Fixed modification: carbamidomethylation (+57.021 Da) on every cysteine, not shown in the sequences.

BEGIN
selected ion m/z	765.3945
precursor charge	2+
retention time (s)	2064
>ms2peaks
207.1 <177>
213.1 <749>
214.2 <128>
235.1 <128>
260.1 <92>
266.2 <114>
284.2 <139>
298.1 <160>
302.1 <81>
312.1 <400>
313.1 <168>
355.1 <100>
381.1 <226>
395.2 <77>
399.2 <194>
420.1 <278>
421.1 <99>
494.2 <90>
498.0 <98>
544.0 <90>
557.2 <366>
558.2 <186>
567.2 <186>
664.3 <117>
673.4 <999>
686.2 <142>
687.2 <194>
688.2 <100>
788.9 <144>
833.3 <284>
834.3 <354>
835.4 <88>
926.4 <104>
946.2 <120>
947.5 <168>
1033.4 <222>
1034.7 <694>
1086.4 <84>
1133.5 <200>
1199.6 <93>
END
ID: GKPDVSIFEHCLK (confident, 99%)
Modified residues: only the fixed ones | Monoisotopic mass: 1528.7708 Da | Error: +2.4 ppm | From protein: Phosphoserine phosphatase (serB, P94512) | Protein positions: 186-198 | Organism: Bacillus subtilis | Neutral mass: 1528.774 Da | Order not shown by the fragments: G1-V5, S6-I7, L12-K13
What each peak is:
557.2  y4+
833.3  y6+
420.1  y3+
381.1  b4-NH3+
1033.4  y8+
567.2  b6-NH3+
686.2  y5+
421.1  y3+ iso1
260.1  y2+

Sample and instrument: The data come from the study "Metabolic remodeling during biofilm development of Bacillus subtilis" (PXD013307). Sample species: Bacillus subtilis subsp. subtilis NCIB 3610 = ATCC 6051 = DSM 10. Sample details: strain: NCIB 3610; material: pellicle biofilm cells; time: 32 h. Cleavage enzyme: trypsin. Fragmented by HCD. Low-resolution MS/MS; allow 0.5 m/z on fragment masses.